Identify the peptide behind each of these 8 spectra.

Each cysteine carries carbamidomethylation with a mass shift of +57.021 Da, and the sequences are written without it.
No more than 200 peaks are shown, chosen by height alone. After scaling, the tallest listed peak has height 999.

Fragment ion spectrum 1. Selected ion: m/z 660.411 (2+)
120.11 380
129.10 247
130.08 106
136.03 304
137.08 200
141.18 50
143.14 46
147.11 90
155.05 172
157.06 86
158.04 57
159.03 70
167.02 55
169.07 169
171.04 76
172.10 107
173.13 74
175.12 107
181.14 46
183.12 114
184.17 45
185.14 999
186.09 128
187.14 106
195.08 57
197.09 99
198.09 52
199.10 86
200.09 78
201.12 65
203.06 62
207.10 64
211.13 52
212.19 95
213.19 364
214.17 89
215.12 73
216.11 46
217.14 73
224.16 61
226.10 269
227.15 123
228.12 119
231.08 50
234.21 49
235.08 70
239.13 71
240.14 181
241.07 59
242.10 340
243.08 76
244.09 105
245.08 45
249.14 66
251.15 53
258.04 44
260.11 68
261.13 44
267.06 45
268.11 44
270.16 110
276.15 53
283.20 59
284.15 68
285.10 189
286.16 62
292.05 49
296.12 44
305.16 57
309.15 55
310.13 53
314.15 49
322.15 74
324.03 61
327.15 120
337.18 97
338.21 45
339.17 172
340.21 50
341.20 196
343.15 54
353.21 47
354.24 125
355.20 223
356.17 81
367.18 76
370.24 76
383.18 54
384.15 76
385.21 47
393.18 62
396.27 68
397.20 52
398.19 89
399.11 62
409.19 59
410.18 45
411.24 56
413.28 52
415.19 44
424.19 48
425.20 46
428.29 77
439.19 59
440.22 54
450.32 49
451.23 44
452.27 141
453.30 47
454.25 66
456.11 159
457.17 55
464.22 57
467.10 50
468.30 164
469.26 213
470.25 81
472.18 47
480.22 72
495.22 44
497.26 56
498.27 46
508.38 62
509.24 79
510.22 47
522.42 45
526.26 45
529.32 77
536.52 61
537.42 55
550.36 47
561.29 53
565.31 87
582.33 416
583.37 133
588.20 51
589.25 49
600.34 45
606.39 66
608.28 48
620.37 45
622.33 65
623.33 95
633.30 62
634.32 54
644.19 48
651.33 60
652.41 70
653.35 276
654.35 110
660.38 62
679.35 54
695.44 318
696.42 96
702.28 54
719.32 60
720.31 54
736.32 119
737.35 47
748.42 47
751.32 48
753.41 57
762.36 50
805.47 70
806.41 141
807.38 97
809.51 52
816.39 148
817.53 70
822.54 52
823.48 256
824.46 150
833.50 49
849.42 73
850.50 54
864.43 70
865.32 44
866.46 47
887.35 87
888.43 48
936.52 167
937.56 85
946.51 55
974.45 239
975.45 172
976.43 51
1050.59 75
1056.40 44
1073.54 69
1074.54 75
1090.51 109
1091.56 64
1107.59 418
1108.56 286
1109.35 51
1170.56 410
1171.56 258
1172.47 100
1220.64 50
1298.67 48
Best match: VLGNLQLNLLSK[+8.0142]
ID confidence: secure
Labelled peaks: 185.14 is a2, 1107.59 is y10, 582.33 is y5, 213.19 is b2, 242.10 is y2, 695.44 is y6, 1108.56 is y10 iso1, 823.48 is y7, 355.20 is y3, 469.26 is a5, 155.05 is y1, 936.52 is y8, 468.30 is y4, 824.46 is y7 iso1, 806.41 is y7-NH3, 583.37 is y5 iso1, 270.16 is b3, 337.18 is y3-H2O, 696.42 is y6 iso1, 565.31 is y5-NH3, 937.56 is y8 iso1, 367.18 is b4-NH3, 384.15 is b4, 480.22 is b5-NH3, 805.47 is y7-H2O, 224.16 is y2-H2O, 195.08 is b2-H2O, 497.26 is b5, 450.32 is y4-H2O, 608.28 is b6-NH3

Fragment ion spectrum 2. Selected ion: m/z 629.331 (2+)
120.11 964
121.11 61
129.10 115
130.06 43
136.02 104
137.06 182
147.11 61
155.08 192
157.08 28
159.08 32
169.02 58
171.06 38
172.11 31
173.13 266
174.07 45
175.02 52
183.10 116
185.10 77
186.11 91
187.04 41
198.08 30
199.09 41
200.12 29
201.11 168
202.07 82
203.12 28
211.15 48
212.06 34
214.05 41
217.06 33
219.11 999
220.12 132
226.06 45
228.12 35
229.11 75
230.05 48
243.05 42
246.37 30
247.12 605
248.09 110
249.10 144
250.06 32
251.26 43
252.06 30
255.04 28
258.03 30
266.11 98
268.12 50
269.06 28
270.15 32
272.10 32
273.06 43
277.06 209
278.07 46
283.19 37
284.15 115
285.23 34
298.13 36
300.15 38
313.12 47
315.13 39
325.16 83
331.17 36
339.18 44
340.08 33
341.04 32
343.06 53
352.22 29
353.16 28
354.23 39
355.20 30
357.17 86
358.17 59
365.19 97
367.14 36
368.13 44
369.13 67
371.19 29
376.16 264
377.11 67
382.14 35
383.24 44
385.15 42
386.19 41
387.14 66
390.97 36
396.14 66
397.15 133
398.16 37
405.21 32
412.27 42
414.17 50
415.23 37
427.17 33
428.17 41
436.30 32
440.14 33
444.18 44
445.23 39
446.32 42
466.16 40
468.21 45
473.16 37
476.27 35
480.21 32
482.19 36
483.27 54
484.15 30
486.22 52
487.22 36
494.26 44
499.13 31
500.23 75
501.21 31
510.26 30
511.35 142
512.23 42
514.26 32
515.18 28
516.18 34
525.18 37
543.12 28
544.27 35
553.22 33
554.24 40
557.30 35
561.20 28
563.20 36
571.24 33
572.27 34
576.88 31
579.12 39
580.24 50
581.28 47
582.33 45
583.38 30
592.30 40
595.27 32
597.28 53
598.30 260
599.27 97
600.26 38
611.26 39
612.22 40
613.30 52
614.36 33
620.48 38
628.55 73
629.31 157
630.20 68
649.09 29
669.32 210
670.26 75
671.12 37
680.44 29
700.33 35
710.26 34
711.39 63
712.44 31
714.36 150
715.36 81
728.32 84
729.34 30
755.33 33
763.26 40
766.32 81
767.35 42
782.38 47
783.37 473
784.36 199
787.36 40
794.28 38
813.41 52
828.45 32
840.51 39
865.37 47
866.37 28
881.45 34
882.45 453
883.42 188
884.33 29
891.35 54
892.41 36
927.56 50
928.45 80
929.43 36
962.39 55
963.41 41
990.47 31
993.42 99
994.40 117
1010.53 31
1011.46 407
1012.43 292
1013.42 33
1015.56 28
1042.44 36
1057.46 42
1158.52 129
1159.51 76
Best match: VFEVNASNLEK[+8.0142]
ID confidence: secure
Labelled peaks: 219.11 is a2, 120.11 is imm(F), 247.12 is b2, 783.37 is y7, 882.45 is y8, 1011.46 is y9, 1012.43 is y9 iso1, 376.16 is b3, 598.30 is y5, 669.32 is y6, 784.36 is y7 iso1, 155.08 is y1, 883.42 is y8 iso1, 137.06 is y1-H2O, 511.35 is y4, 397.15 is y3, 1158.52 is y10, 284.15 is y2, 266.11 is y2-H2O, 599.27 is y5 iso1, 766.32 is y7-NH3, 1159.51 is y10 iso1, 670.26 is y6 iso1, 229.11 is b2-H2O, 377.11 is b3 iso1, 512.23 is y4 iso1, 767.35 is y7-NH3 iso1, 398.16 is y3 iso1, 572.27 is b5-NH3

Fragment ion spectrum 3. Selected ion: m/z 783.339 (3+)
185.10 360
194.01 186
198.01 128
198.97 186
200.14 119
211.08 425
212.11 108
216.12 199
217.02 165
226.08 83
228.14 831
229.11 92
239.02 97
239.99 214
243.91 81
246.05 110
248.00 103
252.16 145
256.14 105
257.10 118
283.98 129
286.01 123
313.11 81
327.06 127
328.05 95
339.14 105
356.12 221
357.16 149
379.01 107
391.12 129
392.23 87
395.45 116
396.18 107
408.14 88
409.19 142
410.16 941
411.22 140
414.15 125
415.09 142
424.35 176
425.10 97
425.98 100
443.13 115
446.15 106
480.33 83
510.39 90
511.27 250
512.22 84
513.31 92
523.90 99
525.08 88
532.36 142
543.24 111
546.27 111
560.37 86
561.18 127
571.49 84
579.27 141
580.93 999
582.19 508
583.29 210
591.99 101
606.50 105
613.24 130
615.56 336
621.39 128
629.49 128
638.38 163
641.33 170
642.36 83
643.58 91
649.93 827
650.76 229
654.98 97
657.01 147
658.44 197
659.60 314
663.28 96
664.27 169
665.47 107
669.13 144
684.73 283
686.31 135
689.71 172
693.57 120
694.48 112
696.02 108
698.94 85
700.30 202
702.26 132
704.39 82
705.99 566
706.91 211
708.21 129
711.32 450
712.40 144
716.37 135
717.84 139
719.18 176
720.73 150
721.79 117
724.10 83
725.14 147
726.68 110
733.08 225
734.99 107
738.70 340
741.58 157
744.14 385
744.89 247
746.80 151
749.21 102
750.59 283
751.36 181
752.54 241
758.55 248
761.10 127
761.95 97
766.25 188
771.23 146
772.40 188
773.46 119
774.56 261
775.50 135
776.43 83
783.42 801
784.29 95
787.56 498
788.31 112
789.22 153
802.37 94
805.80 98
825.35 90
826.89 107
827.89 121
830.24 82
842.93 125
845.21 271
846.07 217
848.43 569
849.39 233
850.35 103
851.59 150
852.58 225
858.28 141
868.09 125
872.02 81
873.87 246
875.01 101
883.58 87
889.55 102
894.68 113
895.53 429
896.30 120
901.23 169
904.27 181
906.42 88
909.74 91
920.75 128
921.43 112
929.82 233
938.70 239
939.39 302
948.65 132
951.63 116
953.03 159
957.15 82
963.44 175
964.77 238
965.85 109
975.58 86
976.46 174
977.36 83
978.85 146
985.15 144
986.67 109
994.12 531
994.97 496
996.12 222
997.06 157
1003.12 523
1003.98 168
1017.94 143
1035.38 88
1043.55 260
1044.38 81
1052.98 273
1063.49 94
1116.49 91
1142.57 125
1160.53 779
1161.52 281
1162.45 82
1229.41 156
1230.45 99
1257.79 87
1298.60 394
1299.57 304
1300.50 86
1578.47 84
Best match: VQQSSESSTSS[+79.9663]PSQHEATPGAR[+10.0083]
ID confidence: probable
Labelled peaks: 580.93 is y11 2+, 410.16 is y4, 228.14 is b2, 1160.53 is y11, 848.43 is y8, 582.19 is y6, 711.32 is y7, 211.08 is b2-NH3, 185.10 is y1, 615.56 is y12-H3PO4 2+, 1161.52 is y11 iso1, 511.27 is y5, 758.55 is y14 2+, 849.39 is y8 iso1, 356.12 is b3, 583.29 is y6 iso1, 976.46 is y9, 664.27 is y12 2+, 712.40 is y7 iso1, 411.22 is y4 iso1, 256.14 is y2, 339.14 is b3-NH3, 1063.49 is y10, 977.36 is y9 iso1, 313.11 is y3

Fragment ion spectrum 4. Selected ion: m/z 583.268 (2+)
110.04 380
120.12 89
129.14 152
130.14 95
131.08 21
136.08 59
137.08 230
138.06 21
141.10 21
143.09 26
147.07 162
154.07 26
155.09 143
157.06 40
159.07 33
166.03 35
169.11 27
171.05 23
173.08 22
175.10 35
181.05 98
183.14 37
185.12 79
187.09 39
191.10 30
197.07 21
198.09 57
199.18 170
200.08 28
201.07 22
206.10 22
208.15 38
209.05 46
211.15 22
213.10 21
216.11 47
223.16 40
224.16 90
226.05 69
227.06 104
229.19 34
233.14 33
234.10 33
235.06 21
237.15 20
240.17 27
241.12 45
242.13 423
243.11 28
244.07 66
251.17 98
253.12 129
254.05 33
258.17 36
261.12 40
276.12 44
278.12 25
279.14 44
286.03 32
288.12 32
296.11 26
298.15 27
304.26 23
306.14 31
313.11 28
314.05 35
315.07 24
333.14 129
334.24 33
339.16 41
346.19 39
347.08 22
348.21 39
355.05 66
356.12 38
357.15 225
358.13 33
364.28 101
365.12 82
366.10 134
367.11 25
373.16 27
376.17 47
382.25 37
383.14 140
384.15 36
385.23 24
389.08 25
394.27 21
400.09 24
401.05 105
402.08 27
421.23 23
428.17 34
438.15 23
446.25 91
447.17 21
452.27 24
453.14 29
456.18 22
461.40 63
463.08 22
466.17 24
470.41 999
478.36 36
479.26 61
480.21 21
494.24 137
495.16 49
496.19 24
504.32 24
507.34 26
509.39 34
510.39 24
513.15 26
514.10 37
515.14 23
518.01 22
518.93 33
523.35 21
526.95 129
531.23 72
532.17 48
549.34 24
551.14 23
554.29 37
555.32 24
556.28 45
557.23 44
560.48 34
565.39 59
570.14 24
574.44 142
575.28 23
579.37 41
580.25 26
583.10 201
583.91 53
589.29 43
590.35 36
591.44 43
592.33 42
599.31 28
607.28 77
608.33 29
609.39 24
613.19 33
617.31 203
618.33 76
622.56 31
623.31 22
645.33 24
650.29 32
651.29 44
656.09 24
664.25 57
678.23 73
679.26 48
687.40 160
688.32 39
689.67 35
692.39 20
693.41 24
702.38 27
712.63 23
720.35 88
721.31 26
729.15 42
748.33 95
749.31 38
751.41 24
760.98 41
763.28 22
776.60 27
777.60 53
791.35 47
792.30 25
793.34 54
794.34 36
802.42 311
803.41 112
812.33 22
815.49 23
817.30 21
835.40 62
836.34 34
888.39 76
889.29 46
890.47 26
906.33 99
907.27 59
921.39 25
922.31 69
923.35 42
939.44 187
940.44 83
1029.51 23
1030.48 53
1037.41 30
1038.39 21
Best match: QDSSMFLDSK[+8.0142]
ID confidence: secure
Labelled peaks: 470.41 is y4, 242.13 is y2, 137.08 is y1-H2O, 357.15 is y3, 617.31 is y5, 155.09 is y1, 574.44 is precursor-H2O 2+, 401.05 is b4-NH3, 227.06 is b2-NH3, 906.33 is b8-H2O, 748.33 is y6, 224.16 is y2-H2O, 120.12 is imm(F), 618.33 is y5 iso1, 678.23 is b6-H2O, 226.05 is b2-H2O, 244.07 is b2, 835.40 is y7, 216.11 is a2, 791.35 is b7-H2O, 749.31 is y6 iso1, 314.05 is b3-NH3, 836.34 is y7 iso1, 358.13 is y3 iso1, 1037.41 is y9, 599.31 is y5-H2O, 313.11 is b3-H2O, 402.08 is b4-NH3 iso1, 400.09 is b4-H2O, 1038.39 is y9 iso1

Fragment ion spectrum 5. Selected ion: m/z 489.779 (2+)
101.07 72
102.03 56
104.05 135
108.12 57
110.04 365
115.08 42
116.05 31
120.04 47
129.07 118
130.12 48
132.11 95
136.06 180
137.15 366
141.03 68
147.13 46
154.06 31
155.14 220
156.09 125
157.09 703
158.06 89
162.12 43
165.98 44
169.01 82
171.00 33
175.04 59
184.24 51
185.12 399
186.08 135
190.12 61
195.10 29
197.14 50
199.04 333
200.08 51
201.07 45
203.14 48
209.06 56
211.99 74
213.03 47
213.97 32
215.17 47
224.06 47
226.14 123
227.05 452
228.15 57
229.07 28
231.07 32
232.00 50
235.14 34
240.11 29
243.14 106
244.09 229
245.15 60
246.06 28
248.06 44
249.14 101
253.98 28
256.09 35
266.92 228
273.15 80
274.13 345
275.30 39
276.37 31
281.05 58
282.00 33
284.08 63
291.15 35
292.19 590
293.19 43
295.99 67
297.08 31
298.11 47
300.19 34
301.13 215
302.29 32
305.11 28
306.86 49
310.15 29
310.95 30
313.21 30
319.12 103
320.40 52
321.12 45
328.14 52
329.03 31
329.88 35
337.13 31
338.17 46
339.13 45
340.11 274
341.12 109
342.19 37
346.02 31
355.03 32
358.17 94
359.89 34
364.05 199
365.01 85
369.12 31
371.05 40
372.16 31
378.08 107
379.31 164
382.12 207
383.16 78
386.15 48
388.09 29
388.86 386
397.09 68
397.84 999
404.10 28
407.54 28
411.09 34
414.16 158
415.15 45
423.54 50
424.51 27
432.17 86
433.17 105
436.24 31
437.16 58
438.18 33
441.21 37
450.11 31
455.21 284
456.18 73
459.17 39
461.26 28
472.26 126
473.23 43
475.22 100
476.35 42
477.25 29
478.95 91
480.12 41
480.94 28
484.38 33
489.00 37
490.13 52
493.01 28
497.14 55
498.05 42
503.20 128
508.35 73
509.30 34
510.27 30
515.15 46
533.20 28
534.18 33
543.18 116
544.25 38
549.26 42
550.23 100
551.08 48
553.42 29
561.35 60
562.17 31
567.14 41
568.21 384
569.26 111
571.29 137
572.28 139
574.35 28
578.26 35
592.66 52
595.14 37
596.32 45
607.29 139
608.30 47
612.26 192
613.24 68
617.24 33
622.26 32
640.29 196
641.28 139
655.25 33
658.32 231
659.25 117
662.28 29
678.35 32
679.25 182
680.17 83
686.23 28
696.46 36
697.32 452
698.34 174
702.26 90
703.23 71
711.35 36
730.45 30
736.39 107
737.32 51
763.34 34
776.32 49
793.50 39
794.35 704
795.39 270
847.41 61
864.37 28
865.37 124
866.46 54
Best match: IAPELYHK[+8.0142]
ID confidence: secure
Labelled peaks: 397.84 is y6 2+, 794.35 is y6, 157.09 is a2, 292.19 is y2, 697.32 is y5, 185.12 is b2, 568.21 is y4, 137.15 is y1-H2O, 110.04 is imm(H), 274.13 is y2-H2O, 455.21 is y3, 795.39 is y6 iso1, 155.14 is y1, 136.06 is imm(Y), 698.34 is y5 iso1, 865.37 is y7, 569.26 is y4 iso1, 433.17 is y7 2+, 456.18 is y3 iso1, 866.46 is y7 iso1

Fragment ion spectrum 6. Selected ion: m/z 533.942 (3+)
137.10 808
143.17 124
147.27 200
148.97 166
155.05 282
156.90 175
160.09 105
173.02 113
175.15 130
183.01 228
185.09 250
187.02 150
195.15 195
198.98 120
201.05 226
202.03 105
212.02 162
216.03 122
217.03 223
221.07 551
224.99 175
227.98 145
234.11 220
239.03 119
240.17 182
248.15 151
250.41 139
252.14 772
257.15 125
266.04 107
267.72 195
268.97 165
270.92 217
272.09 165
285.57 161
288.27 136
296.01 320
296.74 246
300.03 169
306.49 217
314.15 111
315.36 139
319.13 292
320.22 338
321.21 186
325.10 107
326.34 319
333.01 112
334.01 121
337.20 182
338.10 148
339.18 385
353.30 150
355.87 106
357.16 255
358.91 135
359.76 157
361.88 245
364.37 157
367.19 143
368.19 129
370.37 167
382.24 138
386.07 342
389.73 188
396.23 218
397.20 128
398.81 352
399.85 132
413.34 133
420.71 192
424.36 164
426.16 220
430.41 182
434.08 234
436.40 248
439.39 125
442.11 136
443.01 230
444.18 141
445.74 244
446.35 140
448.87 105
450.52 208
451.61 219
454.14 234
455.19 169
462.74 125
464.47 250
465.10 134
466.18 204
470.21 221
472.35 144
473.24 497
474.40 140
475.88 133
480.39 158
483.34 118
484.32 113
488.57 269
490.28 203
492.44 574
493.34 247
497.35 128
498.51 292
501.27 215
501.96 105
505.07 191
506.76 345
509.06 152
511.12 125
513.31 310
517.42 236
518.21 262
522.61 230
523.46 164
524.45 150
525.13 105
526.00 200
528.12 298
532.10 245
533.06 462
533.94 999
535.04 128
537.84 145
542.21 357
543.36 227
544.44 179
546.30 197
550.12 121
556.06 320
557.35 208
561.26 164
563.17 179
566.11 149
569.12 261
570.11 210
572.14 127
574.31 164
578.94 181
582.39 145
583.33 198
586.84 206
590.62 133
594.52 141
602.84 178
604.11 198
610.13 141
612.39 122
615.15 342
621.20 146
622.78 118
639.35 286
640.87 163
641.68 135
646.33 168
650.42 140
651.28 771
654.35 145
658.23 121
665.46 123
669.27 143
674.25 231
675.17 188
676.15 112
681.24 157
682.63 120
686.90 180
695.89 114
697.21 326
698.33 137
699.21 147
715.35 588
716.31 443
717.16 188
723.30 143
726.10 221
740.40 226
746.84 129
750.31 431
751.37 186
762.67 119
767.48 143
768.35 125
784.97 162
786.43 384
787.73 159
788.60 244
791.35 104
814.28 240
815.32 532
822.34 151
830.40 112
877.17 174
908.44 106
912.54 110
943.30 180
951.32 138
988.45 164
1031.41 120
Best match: K[+8.0142]K[+8.0142]AEPSEVDM[+15.9949]NSPK[+8.0142]
ID confidence: secure
Labelled peaks: 137.10 is y1-H2O or b2 2+, 252.14 is y2, 715.35 is y6, 473.24 is b4, 339.18 is y3, 786.43 is b7, 528.12 is precursor-H2O 3+, 639.35 is b6-H2O, 155.05 is y1, 814.28 is y7, 574.31 is b10 2+, 472.35 is y8 2+, 474.40 is b4 iso1

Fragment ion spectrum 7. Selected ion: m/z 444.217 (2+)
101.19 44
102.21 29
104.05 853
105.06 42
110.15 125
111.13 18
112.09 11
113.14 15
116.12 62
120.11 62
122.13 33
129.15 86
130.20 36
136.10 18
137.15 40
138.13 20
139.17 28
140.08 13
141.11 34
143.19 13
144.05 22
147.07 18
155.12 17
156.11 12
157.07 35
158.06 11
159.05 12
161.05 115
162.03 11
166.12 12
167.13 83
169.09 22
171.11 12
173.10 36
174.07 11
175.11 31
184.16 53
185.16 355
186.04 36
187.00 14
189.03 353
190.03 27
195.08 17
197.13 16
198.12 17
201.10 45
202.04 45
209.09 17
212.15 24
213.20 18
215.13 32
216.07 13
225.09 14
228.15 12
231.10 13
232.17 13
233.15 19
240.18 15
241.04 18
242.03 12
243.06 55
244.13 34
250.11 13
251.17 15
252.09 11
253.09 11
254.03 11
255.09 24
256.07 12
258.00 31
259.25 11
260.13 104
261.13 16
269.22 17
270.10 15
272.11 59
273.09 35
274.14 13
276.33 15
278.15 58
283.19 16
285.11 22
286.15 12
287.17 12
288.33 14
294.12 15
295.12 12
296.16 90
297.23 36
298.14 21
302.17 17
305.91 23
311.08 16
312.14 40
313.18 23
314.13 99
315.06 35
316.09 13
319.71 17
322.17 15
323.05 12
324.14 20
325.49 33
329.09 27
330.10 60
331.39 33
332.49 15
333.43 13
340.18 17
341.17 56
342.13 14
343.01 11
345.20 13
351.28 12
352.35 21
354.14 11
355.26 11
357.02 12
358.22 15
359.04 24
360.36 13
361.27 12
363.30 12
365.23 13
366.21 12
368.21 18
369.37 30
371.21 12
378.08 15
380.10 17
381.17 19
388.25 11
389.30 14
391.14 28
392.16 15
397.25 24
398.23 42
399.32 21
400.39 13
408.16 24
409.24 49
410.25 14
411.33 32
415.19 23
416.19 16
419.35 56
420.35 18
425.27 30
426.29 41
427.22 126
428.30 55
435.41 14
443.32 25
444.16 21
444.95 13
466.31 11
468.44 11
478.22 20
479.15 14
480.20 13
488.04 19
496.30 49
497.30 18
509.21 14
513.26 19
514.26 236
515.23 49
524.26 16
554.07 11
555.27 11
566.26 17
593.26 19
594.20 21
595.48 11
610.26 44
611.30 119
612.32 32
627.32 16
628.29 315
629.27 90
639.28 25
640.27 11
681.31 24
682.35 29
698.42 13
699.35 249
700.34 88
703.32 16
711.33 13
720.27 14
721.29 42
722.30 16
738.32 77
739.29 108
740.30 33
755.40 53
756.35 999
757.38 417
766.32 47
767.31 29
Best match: MGANSLER[+10.0083]
ID confidence: secure
Labelled peaks: 756.35 is y7, 757.38 is y7 iso1, 185.16 is y1, 189.03 is b2, 628.29 is y5, 699.35 is y6, 514.26 is y4, 427.22 is y3, 611.30 is y5-NH3, 161.05 is a2, 739.29 is y7-NH3, 260.13 is b3, 314.13 is y2, 629.27 is y5 iso1, 296.16 is y2-H2O, 700.34 is y6 iso1, 167.13 is y1-H2O, 738.32 is y7-H2O, 409.24 is y3-H2O, 515.23 is y4 iso1, 610.26 is y5-H2O, 740.30 is y7-NH3 iso1, 612.32 is y5-NH3 iso1, 682.35 is y6-NH3, 681.31 is y6-H2O, 410.25 is y3-H2O iso1

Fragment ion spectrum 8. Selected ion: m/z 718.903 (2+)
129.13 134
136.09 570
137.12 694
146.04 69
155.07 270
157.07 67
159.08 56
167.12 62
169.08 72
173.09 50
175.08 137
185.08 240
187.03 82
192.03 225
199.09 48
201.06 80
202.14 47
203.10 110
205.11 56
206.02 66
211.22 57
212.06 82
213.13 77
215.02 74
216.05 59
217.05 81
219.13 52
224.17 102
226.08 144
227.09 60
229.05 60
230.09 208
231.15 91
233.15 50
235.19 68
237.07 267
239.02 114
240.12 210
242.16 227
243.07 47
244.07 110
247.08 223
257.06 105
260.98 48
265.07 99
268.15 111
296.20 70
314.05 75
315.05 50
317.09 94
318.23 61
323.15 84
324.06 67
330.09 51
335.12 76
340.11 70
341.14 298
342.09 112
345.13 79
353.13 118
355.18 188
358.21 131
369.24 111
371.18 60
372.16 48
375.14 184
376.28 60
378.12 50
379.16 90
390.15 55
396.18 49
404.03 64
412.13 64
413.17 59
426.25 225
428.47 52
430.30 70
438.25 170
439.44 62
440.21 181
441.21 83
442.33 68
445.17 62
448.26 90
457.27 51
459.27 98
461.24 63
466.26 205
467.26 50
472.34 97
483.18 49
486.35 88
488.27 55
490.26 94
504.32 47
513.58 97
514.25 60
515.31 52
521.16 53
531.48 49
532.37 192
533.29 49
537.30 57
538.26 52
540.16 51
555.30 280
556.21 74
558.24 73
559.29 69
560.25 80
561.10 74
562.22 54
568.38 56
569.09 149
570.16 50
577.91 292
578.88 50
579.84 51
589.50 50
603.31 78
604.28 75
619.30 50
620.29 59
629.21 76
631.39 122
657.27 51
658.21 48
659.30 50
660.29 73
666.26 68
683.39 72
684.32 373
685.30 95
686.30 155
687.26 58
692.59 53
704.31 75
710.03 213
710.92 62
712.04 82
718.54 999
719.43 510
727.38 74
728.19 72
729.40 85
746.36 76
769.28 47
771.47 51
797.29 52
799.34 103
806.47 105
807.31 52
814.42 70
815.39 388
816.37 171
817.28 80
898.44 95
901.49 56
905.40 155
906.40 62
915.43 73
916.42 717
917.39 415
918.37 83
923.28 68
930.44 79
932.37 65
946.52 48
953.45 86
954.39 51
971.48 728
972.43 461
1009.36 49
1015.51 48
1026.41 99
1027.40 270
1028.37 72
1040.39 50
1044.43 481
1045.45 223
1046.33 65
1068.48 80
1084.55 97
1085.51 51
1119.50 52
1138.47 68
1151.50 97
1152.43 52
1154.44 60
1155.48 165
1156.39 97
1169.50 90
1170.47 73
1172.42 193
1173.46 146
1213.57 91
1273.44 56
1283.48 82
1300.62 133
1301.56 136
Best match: K[+8.0142]SELPQDVYTIK[+8.0142]
ID confidence: secure
Labelled peaks: 971.48 is y8, 137.12 is y1-H2O, 136.09 is imm(Y), 972.43 is y8 iso1, 155.07 is y1, 710.03 is precursor-H2O 2+, 466.26 is b4, 532.37 is y4, 905.40 is b8, 1301.56 is y11 iso1, 1300.62 is y11, 631.39 is y5, 353.13 is b3, 268.15 is y2, 369.24 is y3, 806.47 is b7, 224.17 is b2, 1084.55 is y9, 1151.50 is b10-H2O, 1213.57 is y10, 448.26 is b4-H2O, 1169.50 is b10, 1068.48 is b9, 335.12 is b3-H2O, 746.36 is y6, 1170.47 is b10 iso1, 906.40 is b8 iso1, 807.31 is b7 iso1, 1085.51 is y9 iso1, 467.26 is b4 iso1, 533.29 is y4 iso1

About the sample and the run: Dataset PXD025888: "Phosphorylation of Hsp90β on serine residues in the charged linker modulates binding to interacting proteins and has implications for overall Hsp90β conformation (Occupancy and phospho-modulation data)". The analysed material came from Homo sapiens. What were the spectra measured on? Orbitrap Fusion. Fragment masses are of low resolution, good to about 0.5 m/z.